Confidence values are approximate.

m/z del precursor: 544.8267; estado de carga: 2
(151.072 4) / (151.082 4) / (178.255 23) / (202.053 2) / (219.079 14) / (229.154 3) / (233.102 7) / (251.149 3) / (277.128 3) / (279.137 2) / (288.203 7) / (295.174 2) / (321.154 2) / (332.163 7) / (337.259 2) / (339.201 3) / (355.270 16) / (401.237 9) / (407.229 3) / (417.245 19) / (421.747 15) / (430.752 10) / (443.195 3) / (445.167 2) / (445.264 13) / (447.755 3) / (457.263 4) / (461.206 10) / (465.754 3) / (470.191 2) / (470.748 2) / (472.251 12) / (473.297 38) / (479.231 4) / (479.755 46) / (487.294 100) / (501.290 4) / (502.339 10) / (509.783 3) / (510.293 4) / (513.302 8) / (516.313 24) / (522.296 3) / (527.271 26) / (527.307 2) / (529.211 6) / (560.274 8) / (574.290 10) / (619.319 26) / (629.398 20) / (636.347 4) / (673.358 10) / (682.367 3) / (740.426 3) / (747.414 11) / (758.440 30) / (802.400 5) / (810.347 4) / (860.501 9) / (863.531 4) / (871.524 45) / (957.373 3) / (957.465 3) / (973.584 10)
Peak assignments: y2 (229.154) | b4 (472.251) | b5 (619.319) | b6 (747.414) | b7 (860.501) | b7 2+ (430.752) | b8 (973.584) | b8 2+ (487.294) | b7-H2O 2+ (421.747) | int KLL (355.270) | int FKLL (502.339)
Putative peptide: RESVFKLLP [95%]
Formula: C51H85N13O13 | Calculated mass: 1087.6390 Da | Precursor error: -0.1 ppm | Share of listed intensity explained: 32% | From protein: Acidic leucine-rich nuclear phosphoprotein 32 family member B (ANP32B, Q92688) | Location: 132-140 | Species: Homo sapiens | Precursor neutral mass: 1087.639 Da
Probably co-isolated: AM[Oxidation]IELVERL [z=2] - b2 (219.079) | y2 (288.203) | b3 (332.163) | y3 (417.245) | b4 (461.206) | y4 (516.313) | b5 (574.290) | y5 (629.398) | b6 (673.358) | y6 (758.440) | b7 (802.400) | y7 (871.524)

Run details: The material is from Homo sapiens. Sample details: material: brain tumor tissue; clinical group: medulloblastoma; extract: HLA class I immunoprecipitation (W6/32). The peptides went into the measurement without being digested by a protease. Instrument: Orbitrap Fusion Lumos (fragmentation by CID).